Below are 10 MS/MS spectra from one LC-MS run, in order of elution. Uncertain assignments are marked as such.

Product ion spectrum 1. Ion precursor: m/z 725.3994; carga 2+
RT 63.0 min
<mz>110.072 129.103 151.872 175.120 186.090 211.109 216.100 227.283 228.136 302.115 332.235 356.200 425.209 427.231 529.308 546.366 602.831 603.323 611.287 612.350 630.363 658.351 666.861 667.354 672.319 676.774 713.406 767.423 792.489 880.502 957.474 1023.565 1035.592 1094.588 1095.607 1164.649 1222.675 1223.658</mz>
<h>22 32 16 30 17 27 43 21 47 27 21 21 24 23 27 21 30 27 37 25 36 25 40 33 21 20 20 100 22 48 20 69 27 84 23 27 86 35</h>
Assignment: VQQAE(me)LHTGSLPR, strong
Elemental formula: C62H104N20O20; Monoisotopic mass: 1448.7736 Da; Cleavages seen: 8 of 12
Assigned peaks: H immonium (110.072); y1 (175.120); b2-17 (211.109); b2 (228.136); b3 (356.200); b4 (427.231); y5 (529.308); y11-18^2 (602.831); y11-17^2 (603.323); y6-18 (612.350); y6 (630.363); y12-18^2 (666.861); y12-17^2 (667.354); y7 (767.423); y8 (880.502); y9 (1023.565); y10 (1094.588); y11 (1222.675)

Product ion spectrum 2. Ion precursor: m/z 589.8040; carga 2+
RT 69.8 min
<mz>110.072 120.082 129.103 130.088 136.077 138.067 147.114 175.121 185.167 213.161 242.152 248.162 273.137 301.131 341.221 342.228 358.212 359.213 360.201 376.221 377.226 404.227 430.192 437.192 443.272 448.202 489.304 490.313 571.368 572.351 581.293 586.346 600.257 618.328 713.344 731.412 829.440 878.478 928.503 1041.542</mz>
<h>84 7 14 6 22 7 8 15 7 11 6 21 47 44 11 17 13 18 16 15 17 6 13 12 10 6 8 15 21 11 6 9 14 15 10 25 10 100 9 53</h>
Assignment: HYFIE(me)VNSR, strong
Elemental formula: C54H79N15O15; Monoisotopic mass: 1177.5880 Da; Cleavages seen: 5 of 8
Assigned peaks: H immonium (110.072); F immonium (120.082); Y immonium (136.077); y1 (175.121); a2 (273.137); b2 (301.131); b3-18 (430.192); b3 (448.202); prec-17^2 (581.293); y5 (618.328); y6 (731.412); y7 (878.478); y8 (1041.542)

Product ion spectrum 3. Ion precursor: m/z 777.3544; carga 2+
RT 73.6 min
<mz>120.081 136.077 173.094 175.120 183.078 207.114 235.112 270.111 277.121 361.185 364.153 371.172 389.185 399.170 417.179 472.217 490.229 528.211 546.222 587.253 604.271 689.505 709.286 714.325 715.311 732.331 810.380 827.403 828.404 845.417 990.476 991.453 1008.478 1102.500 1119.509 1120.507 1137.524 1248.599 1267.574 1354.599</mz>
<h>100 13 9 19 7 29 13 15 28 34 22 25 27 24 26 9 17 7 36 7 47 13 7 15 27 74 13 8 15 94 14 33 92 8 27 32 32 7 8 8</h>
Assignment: E(-h2o)ASFEYLQNEGER, moderate or EAS(-h2o)FEYLQNEGER, very weak
Assigned peaks (first sequence): F immonium (120.081); Y immonium (136.077); y1 (175.120); b2 (183.078); b3 (270.111); internal FE (277.121); y3 (361.185); internal SFE (364.153); a4 (389.185); b4-18 (399.170); b4 (417.179); y4-18 (472.217); y4 (490.229); b5-18 (528.211); b5 (546.222); y5 (604.271); b6 (709.286); y6-18 (714.325); y6-17 (715.311); y6 (732.331); y7-18 (827.403); y7 (845.417); y8-18 (990.476); y8-17 (991.453); y8 (1008.478); y9-18 (1119.509); y9-17 (1120.507); y9 (1137.524); y10-17 (1267.574); y11-17 (1354.599)

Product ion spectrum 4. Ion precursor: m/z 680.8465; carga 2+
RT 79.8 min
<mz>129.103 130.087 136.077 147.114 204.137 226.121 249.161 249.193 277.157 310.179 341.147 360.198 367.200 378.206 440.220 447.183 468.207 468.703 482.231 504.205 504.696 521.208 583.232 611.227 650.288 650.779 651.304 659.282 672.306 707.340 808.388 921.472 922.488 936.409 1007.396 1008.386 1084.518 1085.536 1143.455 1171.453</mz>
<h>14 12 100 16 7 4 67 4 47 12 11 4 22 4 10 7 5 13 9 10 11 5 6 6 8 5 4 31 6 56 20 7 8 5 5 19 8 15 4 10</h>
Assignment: YLYLTPQD(cam)YK, moderate
Assigned peaks: y1-18 (129.103); y1-17 (130.087); Y immonium (136.077); y1 (147.114); internal PQ (226.121); a2 (249.161); b2 (277.157); y2 (310.179); internal YLT (378.206); b3 (440.220); y3 (482.231); y5 (707.340); y6 (808.388); y7 (921.472)

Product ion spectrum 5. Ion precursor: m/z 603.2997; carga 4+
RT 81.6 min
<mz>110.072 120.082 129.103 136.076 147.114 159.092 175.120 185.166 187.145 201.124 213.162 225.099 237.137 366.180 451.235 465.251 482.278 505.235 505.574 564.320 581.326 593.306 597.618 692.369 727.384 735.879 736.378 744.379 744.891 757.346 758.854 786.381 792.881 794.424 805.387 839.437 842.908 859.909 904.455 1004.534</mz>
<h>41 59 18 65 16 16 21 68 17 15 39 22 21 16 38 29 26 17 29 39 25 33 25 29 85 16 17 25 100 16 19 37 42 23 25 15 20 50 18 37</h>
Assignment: HVEVQVFGDHH(cam)GNAVYLFER, very weak or HVEVQVFGDH(cam)HGNAVYLFER, very weak or HVEVQVFGD(cam)HHGNAVYLFER, very weak
Assigned peaks (first sequence): H immonium (110.072); F immonium (120.082); Y immonium (136.076); y1 (175.120); b2 (237.137); b3 (366.180); y3 (451.235); b4 (465.251); b13^3 (505.235); y12^3 (505.574); y4 (564.320); b5 (593.306); b6 (692.369); y5 (727.384); b13^2 (757.346); y13^2 (786.381); b14^2 (792.881); b7 (839.437); y14^2 (859.909)

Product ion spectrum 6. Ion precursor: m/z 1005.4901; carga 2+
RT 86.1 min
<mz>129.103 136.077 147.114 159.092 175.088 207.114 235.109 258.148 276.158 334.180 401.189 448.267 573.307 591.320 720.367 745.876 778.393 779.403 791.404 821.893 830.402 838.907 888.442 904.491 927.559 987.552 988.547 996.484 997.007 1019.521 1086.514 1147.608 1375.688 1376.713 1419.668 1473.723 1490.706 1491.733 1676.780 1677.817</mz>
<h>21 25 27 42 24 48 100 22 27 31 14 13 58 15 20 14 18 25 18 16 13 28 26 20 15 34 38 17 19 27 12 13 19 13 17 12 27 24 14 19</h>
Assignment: AYVWDNNKDLAEW(ox)LEK, moderate
Assigned peaks: y1-18 (129.103); Y immonium (136.077); y1 (147.114); W immonium (159.092); a2 (207.114); b2 (235.109); y2-18 (258.148); y2 (276.158); b3 (334.180); internal VWD (401.189); y4-18 (573.307); y4 (591.320); y5 (720.367); y12^2 (745.876); y6 (791.404); y13-17^2 (830.402); y13^2 (838.907); y14^2 (888.442); y7 (904.491); prec-18^2 (996.484); y8 (1019.521); y9 (1147.608); y11 (1375.688); b12 (1419.668); y12-17 (1473.723); y12 (1490.706); y13 (1676.780)

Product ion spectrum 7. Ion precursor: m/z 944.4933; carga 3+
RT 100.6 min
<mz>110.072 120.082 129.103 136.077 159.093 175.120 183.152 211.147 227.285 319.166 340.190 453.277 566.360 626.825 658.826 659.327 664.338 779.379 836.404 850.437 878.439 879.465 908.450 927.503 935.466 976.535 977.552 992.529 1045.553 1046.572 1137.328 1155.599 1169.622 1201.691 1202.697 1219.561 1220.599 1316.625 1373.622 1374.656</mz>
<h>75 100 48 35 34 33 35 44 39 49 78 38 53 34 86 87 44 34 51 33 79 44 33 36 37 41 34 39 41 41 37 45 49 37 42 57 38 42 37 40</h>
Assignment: LPELLC(cam)KNGVAFLGPPSEAM(ox)WALGDK with an M+2 precursor, weak or LPELLC(cam)KNGVAFLGPPSEAMW(ox)ALGDK with an M+2 precursor, very weak or LPELLC(cam)KN(deam)GVAFLGPPSEAM(ox)WALGDK with an M+1 precursor, very weak
Assigned peaks (first sequence): F immonium (120.082); y1-18 (129.103); W immonium (159.093); a2 (183.152); b2 (211.147); y3 (319.166); b3 (340.190); b4 (453.277); b5 (566.360); y7 (836.404); y13 (1374.656)

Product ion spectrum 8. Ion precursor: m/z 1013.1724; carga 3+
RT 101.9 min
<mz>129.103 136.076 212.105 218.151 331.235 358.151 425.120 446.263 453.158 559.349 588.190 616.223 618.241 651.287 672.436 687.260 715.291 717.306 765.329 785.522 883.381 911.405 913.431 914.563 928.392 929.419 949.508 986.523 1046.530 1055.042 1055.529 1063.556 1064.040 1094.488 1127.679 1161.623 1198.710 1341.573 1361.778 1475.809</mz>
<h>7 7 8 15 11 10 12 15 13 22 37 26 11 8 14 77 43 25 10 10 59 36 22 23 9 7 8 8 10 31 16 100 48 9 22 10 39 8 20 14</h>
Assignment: unidentified

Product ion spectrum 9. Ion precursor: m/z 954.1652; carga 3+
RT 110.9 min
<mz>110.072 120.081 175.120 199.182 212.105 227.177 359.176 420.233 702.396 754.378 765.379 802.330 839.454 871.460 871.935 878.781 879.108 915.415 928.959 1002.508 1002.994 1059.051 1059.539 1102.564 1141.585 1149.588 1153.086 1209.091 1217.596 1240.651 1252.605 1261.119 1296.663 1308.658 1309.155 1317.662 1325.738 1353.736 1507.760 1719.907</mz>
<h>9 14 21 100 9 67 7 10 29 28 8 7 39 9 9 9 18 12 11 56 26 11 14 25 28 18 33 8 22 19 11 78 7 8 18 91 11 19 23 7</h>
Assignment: LILSETSIFDVLPNFFYHSNQVVR with a sodium ion in place of a proton (+21.982 Da) (unlocalised), strong
Assigned peaks: H immonium (110.072); F immonium (120.081); y1 (175.120); a2 (199.182); internal PN (212.105); b2 (227.177); internal PNF (359.176); y7^2 (420.233); y6 (702.396); y12^2 (754.378); y7 (839.454); y22^3 (878.781); y22^3 M+1 (879.108); y15^2 (928.959); y8 (1002.508); y17^2 (1059.051); y18^2 (1102.564); b10 (1141.585); y9 (1149.588); y19^2 (1153.086); y20-17^2 (1209.091); y20^2 (1217.596); b11 (1240.651); y21-17^2 (1252.605); y21^2 (1261.119); y10 (1296.663); y22-18^2 (1308.658); y22-17^2 (1309.155); y22^2 (1317.662); a12 (1325.738); b12 (1353.736); y12 (1507.760); y14 (1719.907)

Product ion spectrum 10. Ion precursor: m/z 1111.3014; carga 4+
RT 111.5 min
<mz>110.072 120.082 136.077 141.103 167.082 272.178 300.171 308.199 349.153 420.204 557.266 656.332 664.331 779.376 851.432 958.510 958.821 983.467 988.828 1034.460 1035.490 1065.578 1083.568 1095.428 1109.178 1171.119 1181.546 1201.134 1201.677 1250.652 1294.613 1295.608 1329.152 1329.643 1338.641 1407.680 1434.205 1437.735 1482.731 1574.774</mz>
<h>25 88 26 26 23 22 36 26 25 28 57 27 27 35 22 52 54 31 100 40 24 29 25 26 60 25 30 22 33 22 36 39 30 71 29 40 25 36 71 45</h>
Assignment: LWESMSTQAFLPSPPLPSDMLTYTELVLDD(-h2o)QGQLVHMNR, very weak or LWESMSTQAFLPSPPLPSDMLTYTELVLD(-h2o)DQGQLVHMNR, very weak
Assigned peaks (first sequence): H immonium (110.072); F immonium (120.082); Y immonium (136.077); a2 (272.178); b2 (300.171); internal PPL (308.199); y3 (420.204); y4 (557.266); y5 (656.332); y26^3 (988.828); b9 (1034.460); b10 (1181.546); b11 (1294.613); b11 M+1 (1295.608); y23^2 (1329.152); y23^2 M+1 (1329.643); y36^3 (1338.641); y12 (1407.680); y25^2 (1434.205); y26^2 (1482.731); y28^2 (1574.774)

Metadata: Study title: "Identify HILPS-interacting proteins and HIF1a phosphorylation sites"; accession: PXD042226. Taxon: Homo sapiens. The sample: material: RNA pull-down eluate; treatment: bait: biotinylated antisense HILPS RNA (control). Enzymatic digestion was performed using trypsin. Fragment spectra were generated by HCD and measured on Q Exactive.